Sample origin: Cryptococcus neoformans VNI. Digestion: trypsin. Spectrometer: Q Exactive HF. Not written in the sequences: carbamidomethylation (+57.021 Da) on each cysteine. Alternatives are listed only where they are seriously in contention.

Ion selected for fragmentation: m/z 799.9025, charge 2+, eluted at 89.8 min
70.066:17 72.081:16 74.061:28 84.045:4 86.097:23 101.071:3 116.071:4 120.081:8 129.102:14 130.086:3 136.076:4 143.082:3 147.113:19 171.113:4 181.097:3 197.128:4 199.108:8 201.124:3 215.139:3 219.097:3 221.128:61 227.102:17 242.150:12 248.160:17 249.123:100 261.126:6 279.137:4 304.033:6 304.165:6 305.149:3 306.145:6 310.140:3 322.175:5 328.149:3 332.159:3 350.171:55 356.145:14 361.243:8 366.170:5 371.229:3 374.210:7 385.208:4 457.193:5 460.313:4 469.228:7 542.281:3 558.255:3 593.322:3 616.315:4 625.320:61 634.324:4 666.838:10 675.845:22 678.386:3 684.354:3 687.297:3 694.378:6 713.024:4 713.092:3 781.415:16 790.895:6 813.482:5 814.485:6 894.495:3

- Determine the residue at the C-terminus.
  Lysine, symbol K.

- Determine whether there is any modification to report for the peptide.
  Yes. Modification entry: oxidation on M10.

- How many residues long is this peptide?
  Peptide length = 14 residues.

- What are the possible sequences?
  1. TFTPEEISSM(ox)VLTK, probability 0.99

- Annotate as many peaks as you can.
  b2 249.123 | a2 221.128 | y11^2+ 625.320 | b3 350.171 | a1 74.061 | Imm-L/I 86.097 | y12^2+ 675.845 | y1 147.113 | int PE 227.102 | y2 248.160 | Imm-P 70.066 | Imm-V 72.081 | y7 781.415 | int PEE 356.145 | y1-18 129.102 | y12-18^2+ 666.838 | int TP 199.108 | Imm-F 120.081 | y3 361.243 | int PEEI 469.228 | y6 694.378 | prec-18^2+ 790.895 | a3 322.175 | int TPEE 457.193 | int TP-28 171.113 | int LT-18 197.128 | Imm-E-18 84.045 | y11-18^2+ 616.315 | y4 460.313 | int TPE-18 310.140 | b6-18 687.297 | y1-17 130.086 | b3-18 332.159 | y11-64^2+ 593.322 | int TPE 328.149 | int TP-18 181.097 | int LT 215.139 | b5-18 558.255 | y8 894.495 | int IS 201.124